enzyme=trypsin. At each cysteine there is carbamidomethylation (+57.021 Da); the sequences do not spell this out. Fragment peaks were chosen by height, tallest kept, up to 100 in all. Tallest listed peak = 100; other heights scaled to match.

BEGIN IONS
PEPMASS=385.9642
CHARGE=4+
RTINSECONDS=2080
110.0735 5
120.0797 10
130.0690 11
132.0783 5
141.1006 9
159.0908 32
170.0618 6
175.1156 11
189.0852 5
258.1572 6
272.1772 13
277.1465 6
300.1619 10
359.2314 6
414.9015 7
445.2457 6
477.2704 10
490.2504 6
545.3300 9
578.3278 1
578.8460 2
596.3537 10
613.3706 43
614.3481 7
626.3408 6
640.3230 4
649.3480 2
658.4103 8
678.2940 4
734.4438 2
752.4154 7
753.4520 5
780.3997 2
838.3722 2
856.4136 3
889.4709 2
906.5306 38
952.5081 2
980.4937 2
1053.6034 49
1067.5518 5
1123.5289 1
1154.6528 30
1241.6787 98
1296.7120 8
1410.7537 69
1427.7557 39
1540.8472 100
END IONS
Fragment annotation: 110.0735 [immonium H], 120.0797 [immonium F], 159.0908 [immonium W], 175.1156 [y1], 189.0852 [ST internal], 272.1772 [a2], 445.2457 [y7-NH3 2+], 596.3537 [y5-NH3], 613.3706 [y5], 906.5306 [y7], 1053.6034 [y8], 1154.6528 [y9], 1241.6787 [y10], 1410.7537 [y11-NH3], 1427.7557 [y11], 1540.8472 [precursor]
Match: LWSTFHRPELVR, 99%
Chemical formula: C72H109N21O17
Calculated monoisotopic mass: 1539.8310 Da
Mass error: -2.2 ppm
Backbone bonds with an ion: 7 of 11
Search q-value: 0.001
Measured neutral mass: 1539.828 Da